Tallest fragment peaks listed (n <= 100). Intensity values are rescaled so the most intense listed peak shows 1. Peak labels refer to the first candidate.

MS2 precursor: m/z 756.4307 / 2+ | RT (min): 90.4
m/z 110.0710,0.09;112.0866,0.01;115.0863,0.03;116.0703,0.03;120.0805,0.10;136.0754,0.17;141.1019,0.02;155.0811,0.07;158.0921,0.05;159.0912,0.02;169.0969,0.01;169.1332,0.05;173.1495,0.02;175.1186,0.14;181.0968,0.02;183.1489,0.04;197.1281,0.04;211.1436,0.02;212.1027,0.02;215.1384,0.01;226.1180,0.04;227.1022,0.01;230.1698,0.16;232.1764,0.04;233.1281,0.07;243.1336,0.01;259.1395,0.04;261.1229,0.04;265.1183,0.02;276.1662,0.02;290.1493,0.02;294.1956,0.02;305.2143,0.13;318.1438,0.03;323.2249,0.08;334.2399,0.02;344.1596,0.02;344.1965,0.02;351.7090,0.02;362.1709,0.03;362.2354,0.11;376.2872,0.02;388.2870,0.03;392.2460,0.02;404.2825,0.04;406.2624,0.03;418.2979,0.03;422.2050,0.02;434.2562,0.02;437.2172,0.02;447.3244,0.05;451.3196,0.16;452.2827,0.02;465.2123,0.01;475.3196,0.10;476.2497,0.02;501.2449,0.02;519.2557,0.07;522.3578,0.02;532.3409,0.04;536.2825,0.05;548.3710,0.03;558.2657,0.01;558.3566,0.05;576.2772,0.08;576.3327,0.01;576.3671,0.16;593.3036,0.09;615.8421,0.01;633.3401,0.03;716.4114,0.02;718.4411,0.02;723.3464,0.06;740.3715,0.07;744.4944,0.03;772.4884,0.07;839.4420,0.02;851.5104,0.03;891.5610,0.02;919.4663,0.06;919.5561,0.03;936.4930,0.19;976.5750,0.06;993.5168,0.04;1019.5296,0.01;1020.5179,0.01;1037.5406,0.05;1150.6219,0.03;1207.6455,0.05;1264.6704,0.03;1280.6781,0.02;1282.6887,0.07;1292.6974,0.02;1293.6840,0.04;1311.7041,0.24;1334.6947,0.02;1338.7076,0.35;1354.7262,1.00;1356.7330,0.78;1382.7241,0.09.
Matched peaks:
175.1186	y1 +R
276.1662	y2 +T
536.2825	y4 +PY
593.3036	y5 +G
740.3715	y6 +F
839.4420	y7 +V
936.4930	y8 +P
1037.5406	y9 +T
1150.6219	y10 +L
362.2354	b1 +(tmtpro)-G
475.3196	b2 +L
576.3671	b3 +T
772.4884	b5 +PV
919.5561	b6 +F
976.5750	b7 +G
158.0921	y1-NH3
259.1395	y2-NH3
422.2050	y3-NH3
519.2557	y4-NH3
576.2772	y5-NH3
723.3464	y6-NH3
919.4663	y8-NH3
1019.5296	y9-H2O
1020.5179	y9-NH3
558.3566	b3-H2O
334.2399	a1
447.3244	a2
548.3710	a3
744.4944	a5
891.5610	a6
318.1438	internal GPY
344.1596	internal PYT-H2O
344.1965	internal PVF
362.1709	internal PYT
465.2123	internal FGPY
112.0866	Imm-R-NH3
120.0805	Imm-F
136.0754	Imm-Y
305.2143	whole tag
Candidate: (tmtpro)-GLTPVFGPYTR
Match confidence: very strong
Modifications: a TMTpro tag on the N-terminus | Molecular formula: C65[13C]7H111N15[15N]2O18 | Mass error: -0.0 ppm | Intensity explained: 35% | Cleavages seen: 9 of 10 | Protein match: Mesoderm-specific transcript protein (Mest, Q07646) | Residues: 216-226 | Protein's organism: Mus musculus | Precursor neutral mass: 1510.847 Da | Residues whose order the peaks leave open: P8-Y9

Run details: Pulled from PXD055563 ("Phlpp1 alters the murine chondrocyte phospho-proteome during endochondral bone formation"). Organism(s): Mus musculus. Peptides were generated by digestion with trypsin. The peptides were measured on Orbitrap Fusion Lumos.